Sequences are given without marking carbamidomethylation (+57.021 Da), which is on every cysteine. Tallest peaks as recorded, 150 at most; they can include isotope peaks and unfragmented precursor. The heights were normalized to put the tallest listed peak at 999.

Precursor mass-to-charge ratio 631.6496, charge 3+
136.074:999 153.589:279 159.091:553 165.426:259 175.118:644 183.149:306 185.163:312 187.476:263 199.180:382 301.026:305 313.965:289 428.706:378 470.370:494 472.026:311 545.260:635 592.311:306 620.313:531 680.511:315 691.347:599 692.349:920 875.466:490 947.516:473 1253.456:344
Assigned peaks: 175.12 -> y1, 620.31 -> y5, 691.35 -> y6, 875.47 -> y8, 692.35 -> b6, 545.26 -> b9^2+, 136.07 -> immonium Y, 159.09 -> immonium W
First choice: SHRPVDYYALAAWSTR
Estimated probability: 90%
Modified residues: none
Formula: C86H125N25O24
Calculated mass: 1891.9329 Da
Precursor error: -3.1 ppm
Share of listed intensity explained: 52%
Bonds covered: 6 of 15
Protein: Putative transcription regulator with HTH domain (NITMOv2_4357, A0A0K2GIE3)
Species: Nitrospira moscoviensis
Stretches of unproven order: S1-D6, A12-T15

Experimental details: The sample originates from Nitrospira moscoviensis. The sample: run type: fraction series; strain: M-1; genome: NZ_CP011801.1; material: cells; medium: NOB mineral salts medium with nitrite; setting: membrane bioreactor, steady state; extract: soluble protein fraction, high pH reversed-phase fractionated; fraction: high pH fraction 8. Proteolysis was carried out with trypsin. MS instrument: Q Exactive.